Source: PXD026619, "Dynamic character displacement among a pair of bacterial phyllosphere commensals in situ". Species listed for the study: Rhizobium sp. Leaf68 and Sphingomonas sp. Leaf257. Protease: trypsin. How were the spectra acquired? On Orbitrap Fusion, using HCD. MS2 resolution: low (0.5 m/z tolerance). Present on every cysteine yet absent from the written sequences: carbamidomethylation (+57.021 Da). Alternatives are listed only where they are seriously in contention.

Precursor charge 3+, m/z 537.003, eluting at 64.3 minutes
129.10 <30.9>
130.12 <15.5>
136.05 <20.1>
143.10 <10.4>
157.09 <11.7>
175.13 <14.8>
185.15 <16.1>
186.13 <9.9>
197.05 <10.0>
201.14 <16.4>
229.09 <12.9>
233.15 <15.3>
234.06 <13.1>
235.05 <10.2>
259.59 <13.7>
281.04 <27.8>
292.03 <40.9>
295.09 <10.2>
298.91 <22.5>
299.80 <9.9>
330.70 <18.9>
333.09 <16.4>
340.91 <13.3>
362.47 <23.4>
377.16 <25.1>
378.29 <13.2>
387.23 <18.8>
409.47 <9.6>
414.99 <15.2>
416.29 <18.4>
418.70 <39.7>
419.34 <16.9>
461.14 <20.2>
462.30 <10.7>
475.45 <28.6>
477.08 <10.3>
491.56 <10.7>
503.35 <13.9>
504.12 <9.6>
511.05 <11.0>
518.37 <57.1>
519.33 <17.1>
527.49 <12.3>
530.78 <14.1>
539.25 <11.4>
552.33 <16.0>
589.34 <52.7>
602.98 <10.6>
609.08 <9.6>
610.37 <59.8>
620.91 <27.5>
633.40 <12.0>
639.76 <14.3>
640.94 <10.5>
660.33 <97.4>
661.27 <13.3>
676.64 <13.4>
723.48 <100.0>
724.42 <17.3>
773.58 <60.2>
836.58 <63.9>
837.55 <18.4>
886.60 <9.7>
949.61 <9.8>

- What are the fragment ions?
  m/z 157.09: y(1)-H2O
m/z 175.13: y(1)
m/z 330.70: y(7)++
m/z 333.09: y(3)
m/z 362.47: b(7)++
m/z 387.23: y(8)++
m/z 418.70: b(8)++
m/z 475.45: b(9)++
m/z 511.05: b(10)++
m/z 518.37: y(5)
m/z 519.33: y(5) iso1
m/z 539.25: b(5)
m/z 589.34: y(6)
m/z 610.37: b(6)
m/z 660.33: y(7)
m/z 661.27: y(7) iso1
m/z 676.64: y(14)++
m/z 723.48: b(7)
m/z 724.42: b(7) iso1
m/z 773.58: y(8)
m/z 836.58: b(8)
m/z 837.55: b(8) iso1
m/z 886.60: y(9)
m/z 949.61: b(9)

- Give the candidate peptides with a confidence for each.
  {"TRPIAAIILAAGKGTR": "near certain"}

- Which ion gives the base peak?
  m/z 723.48 is b(7): the first 7 residues (TRPIAAI), charge 1+.

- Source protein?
  Bifunctional protein GlmU (glmU, A0ABU5LKS4, Sphingomonas sanguinis), residues 2 to 17.

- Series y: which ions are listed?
  y1, y3, y5, y6, y7, y8, y9 and y14.